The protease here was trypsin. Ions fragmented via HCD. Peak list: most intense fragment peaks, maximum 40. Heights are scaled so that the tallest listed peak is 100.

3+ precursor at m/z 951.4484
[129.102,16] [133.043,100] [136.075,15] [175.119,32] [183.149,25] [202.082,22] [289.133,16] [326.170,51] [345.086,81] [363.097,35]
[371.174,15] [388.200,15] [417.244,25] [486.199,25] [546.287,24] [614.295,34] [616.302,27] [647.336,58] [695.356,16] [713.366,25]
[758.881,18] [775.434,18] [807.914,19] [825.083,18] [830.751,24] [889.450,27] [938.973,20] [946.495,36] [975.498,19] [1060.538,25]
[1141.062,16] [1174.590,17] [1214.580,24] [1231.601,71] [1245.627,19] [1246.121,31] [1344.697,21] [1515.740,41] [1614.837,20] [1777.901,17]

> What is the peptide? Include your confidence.
DSC(cam)PLDC(cam)KVYVGNLGNNGNKTELER
Chance of being right: 99%

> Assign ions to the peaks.
133.04 (Imm-C(cam)) | 136.08 (Imm-Y) | 175.12 (y1) | 289.13 (internal C(cam)K) | 326.17 (internal PLD) | 345.09 (b3-H2O) | 363.10 (b3) | 371.17 (internal C(cam)PL) | 388.20 (internal C(cam)KV) | 417.24 (y3) | 486.20 (internal C(cam)PLD) | 546.29 (y4) | 614.30 (internal PLDC(cam)K) | 616.30 (y11++) | 647.34 (y5) | 713.37 (internal PLDC(cam)KV) | 775.43 (y6) | 807.91 (y15++) | 830.75 (y22+++) | 889.45 (y16++) | 938.97 (y17++) | 946.50 (y8) | 1060.54 (y9) | 1174.59 (y10) | 1214.58 (y11-NH3) | 1231.60 (y11) | 1245.63 (y22++) | 1246.12 (y22++ 13C) | 1344.70 (y12) | 1515.74 (y14) | 1614.84 (y15) | 1777.90 (y16)